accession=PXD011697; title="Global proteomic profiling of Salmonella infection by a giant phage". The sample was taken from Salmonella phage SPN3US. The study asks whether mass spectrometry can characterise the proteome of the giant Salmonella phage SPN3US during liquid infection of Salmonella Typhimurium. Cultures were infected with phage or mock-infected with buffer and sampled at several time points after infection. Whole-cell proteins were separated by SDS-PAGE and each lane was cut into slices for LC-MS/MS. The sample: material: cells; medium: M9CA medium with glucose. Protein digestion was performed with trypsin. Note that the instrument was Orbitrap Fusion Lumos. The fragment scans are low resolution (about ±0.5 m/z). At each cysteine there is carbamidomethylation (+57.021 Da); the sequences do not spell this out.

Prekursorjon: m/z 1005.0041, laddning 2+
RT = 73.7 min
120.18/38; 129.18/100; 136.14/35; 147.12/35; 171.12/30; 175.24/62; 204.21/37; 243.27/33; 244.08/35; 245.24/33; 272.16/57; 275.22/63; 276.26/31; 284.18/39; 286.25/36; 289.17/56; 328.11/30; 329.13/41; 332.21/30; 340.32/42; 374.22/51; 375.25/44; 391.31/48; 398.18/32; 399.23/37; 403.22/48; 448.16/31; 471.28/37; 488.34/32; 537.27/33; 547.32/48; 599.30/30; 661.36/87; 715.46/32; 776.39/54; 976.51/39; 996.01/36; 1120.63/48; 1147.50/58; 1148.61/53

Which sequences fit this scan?
FKDPDASQPEIMLYVAGK
Estimated confidence: 99%
Lower-ranked matches: none close

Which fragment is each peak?
129.18 (y1-H2O) | 136.14 (immonium Y) | 147.12 (y1) | 204.21 (y2) | 275.22 (y3) | 374.22 (y4 or b3-NH3) | 391.31 (b3) | 471.28 (b4-NH3) | 488.34 (b4) | 537.27 (y5) | 996.01 (precursor-H2O++) | 1120.63 (y10)